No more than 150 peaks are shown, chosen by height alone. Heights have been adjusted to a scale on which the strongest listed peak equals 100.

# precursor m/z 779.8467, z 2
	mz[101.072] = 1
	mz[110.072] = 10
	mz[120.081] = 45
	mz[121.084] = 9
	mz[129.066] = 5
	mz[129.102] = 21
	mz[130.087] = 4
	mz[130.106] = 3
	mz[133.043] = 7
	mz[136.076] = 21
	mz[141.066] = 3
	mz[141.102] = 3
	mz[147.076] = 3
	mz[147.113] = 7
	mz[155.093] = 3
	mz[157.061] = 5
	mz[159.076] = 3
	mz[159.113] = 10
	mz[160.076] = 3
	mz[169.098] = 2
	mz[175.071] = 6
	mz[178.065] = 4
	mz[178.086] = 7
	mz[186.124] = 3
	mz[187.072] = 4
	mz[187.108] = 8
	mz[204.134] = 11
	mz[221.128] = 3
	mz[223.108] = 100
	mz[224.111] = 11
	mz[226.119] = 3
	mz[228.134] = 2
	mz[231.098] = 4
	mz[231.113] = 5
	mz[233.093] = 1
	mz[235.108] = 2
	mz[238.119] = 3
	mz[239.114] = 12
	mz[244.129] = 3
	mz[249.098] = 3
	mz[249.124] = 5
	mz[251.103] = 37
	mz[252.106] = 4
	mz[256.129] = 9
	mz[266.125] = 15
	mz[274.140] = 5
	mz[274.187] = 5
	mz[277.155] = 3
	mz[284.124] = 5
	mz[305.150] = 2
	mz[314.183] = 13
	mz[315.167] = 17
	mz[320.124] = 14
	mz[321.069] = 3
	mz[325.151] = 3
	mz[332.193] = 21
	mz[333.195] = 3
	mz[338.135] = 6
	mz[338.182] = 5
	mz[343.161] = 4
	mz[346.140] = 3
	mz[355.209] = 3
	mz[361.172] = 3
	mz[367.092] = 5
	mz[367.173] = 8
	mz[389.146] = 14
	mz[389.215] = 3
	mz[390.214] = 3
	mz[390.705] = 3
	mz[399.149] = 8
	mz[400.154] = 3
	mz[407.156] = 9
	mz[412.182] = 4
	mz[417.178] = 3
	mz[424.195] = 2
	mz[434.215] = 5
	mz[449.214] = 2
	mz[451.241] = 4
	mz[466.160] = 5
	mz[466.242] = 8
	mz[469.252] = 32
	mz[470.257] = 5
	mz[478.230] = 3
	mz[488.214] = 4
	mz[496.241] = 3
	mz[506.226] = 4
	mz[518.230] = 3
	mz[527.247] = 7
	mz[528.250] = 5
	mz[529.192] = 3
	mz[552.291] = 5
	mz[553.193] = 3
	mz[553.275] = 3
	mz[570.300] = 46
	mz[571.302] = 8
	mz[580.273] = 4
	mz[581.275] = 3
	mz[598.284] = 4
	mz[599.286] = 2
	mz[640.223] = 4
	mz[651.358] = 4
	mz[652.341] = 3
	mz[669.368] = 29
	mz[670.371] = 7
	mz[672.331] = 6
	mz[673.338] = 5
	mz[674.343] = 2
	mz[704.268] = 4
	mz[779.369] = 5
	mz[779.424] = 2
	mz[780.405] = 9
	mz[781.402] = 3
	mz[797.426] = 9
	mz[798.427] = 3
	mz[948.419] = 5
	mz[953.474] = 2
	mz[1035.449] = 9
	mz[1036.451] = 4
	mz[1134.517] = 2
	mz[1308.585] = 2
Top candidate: SYSSVSC[+47.9847]QVTHQGK
P(correct): 0.90
Matched intensity: 67%
Bonds covered: 12 of 13
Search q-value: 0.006
Assigned peaks: 101.072 -> immonium Q, 110.072 -> immonium H, 129.102 -> y1-18, 130.087 -> y1-17, 130.106 -> y1-18 isotope, 136.076 -> immonium Y, 147.076 -> internal SS-28, 147.113 -> y1, 157.061 -> internal SS-18, 175.071 -> internal SS, 186.124 -> y2-18, 187.108 -> y2-17, 204.134 -> y2, 223.108 -> a2, 224.111 -> a2 isotope, 228.134 -> internal QV, 233.093 -> b2-18, 239.114 -> internal TH, 251.103 -> b2, 252.106 -> b2 isotope, 256.129 -> internal SSV-18, 266.125 -> internal HQ, 274.140 -> internal SSV, 314.183 -> y3-18, 315.167 -> y3-17, 320.124 -> b3-18, 332.193 -> y3, 333.195 -> y3 isotope, 338.135 -> b3, 338.182 -> internal VTH, 361.172 -> internal SSVS, 367.092 -> internal SC[+47.9847]Q, 367.173 -> internal THQ, 390.705 -> y7-17^2+, 407.156 -> b4-18, 424.195 -> internal THQG, 451.241 -> y4-18, 466.160 -> internal VSC[+47.9847]Q, 466.242 -> internal QVTH, 469.252 -> y4, 470.257 -> y4 isotope, 506.226 -> b5-18, 518.230 -> y9^2+, 552.291 -> y5-18, 553.275 -> y5-17, 570.300 -> y5, 571.302 -> y5 isotope, 651.358 -> y6-18, 652.341 -> y6-17, 669.368 -> y6, 670.371 -> y6 isotope, 797.426 -> y7, 798.427 -> y7 isotope, 948.419 -> y8, 1035.449 -> y9, 1036.451 -> y9 isotope, 1134.517 -> y10, 1308.585 -> y12

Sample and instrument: This sample is of Equus caballus origin. Experimental condition: material: synovial fluid; extract: native (no depletion). The peptides come from proteins digested with trypsin. The instrument used was Q Exactive.